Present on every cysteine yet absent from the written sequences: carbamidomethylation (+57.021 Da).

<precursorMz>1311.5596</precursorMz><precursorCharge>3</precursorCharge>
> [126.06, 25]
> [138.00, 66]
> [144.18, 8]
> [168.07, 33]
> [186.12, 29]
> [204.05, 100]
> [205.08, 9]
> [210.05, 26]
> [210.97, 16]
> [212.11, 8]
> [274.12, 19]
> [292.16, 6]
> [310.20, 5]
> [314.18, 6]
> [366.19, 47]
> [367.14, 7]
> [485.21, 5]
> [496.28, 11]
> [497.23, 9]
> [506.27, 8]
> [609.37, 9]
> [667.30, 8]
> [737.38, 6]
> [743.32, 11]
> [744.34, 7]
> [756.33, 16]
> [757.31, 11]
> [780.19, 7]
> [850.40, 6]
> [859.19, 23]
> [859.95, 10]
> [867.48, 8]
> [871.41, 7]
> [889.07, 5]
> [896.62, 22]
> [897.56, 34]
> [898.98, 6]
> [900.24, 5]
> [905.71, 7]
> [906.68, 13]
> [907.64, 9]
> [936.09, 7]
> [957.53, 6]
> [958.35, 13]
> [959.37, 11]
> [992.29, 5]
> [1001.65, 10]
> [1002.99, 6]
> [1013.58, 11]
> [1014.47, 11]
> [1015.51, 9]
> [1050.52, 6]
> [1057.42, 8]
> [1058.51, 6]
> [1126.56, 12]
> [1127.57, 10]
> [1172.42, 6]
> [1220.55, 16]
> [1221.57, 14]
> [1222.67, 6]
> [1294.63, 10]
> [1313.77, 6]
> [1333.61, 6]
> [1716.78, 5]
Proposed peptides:
* SMQPGSDQNHFCQ[Deamidated]PTDVAVDPGTGAIYVSDGYCNSR as its M+1 isotope (toss-up)
* SMQPGSDQ[Deamidated]NHFCQPTDVAVDPGTGAIYVSDGYCNSR as its M+1 isotope (toss-up)
From protein: Peptidyl-glycine alpha-amidating monooxygenase (PAM, P19021)
Residues: 620-655
Species: Homo sapiens
What each peak is (best match): 667.30 = y11²⁺, 756.33 = y6, 859.19 = b15²⁺ or y16²⁺, 871.41 = y7, 958.35 = y8, 1001.65 = y19²⁺ or b18²⁺, 1057.42 = y9, 1058.51 = y9 isotope, 1220.55 = y10, 1221.57 = y10 isotope, 1333.61 = y11

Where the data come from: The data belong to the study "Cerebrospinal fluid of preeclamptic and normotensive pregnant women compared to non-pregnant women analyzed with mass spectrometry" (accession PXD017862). The sample originates from Homo sapiens. The sample: material: cerebrospinal fluid. Protein digestion was performed with trypsin. The instrument was Orbitrap Fusion Lumos, and the fragmentation method was HCD. Expect fragment mass errors of up to 0.5 m/z.